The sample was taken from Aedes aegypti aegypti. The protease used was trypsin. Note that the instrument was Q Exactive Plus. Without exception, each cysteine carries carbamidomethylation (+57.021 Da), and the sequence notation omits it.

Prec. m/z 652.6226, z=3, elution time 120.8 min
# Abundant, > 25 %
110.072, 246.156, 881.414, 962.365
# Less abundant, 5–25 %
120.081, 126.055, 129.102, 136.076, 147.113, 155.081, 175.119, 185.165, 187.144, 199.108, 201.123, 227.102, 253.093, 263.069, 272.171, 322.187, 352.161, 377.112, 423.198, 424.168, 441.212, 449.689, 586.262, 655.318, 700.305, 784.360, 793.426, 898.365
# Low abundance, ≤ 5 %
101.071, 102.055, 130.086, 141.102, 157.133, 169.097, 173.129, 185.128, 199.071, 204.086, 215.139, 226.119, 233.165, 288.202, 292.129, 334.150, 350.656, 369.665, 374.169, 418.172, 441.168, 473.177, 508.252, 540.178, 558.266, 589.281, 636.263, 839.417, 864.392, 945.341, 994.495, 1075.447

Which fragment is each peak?
102.055 = E immonium | 110.072 = H immonium | 120.081 = F immonium | 136.076 = Y immonium | 175.119 = y1 | 199.108 = int(PE-CO) | 227.102 = int(PE) | 246.156 = y2 | 253.093 = b2 | 263.069 = int(M[+15.9949]D) | 334.150 = b3-H2O | 350.656 = b6++ | 352.161 = b3 | 374.169 = int(PEF) | 377.112 = int(NM[+15.9949]D) | 423.198 = b4 | 441.212 = y7++ | 473.177 = b8-NH3++ | 508.252 = y4 | 540.178 = int(YNM[+15.9949]D) | 558.266 = a5 | 586.262 = b5 | 636.263 = int(PEFFD) | 655.318 = y5 | 700.305 = b6 | 784.360 = y6 | 864.392 = y7-NH3 | 881.414 = y7 | 898.365 = b8-CH4SO | 945.341 = b8-NH3 | 962.365 = b8 | 994.495 = y8 | 1075.447 = b9

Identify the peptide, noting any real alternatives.
HDVAYNM[+15.9949]DIPEFFDAR (confidence 0.99)